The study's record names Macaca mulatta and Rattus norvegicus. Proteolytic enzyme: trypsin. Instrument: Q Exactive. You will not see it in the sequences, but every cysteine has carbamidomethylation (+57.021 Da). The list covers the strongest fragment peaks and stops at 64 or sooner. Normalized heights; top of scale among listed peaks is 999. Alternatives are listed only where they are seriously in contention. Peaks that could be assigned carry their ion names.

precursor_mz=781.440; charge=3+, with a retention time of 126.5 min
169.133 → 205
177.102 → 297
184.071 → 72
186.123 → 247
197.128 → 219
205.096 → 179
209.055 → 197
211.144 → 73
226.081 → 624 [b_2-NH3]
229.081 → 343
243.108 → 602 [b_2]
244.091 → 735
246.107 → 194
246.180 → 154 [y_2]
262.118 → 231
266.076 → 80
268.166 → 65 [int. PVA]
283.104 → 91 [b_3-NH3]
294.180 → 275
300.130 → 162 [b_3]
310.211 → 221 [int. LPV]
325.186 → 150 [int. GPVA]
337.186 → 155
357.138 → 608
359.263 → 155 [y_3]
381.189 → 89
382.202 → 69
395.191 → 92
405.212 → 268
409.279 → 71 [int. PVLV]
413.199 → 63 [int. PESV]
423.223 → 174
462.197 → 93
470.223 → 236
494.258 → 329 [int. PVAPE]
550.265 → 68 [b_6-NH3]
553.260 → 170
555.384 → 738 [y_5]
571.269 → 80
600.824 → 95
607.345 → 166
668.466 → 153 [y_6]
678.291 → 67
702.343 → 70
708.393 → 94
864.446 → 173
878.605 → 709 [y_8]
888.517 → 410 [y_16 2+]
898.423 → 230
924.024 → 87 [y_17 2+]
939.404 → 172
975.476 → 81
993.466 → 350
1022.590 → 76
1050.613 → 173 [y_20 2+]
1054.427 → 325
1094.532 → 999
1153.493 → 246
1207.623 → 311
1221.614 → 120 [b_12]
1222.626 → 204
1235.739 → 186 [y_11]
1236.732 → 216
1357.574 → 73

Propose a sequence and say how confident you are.
NQGPVAPESVKNQDPILPVLVK (99%)

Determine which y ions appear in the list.
y2, y3, y5, y6, y8, y11, y16, y17 and y20.

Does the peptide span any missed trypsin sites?
Yes: after K11 (1 in all).

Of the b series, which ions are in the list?
b2, b3 and b12.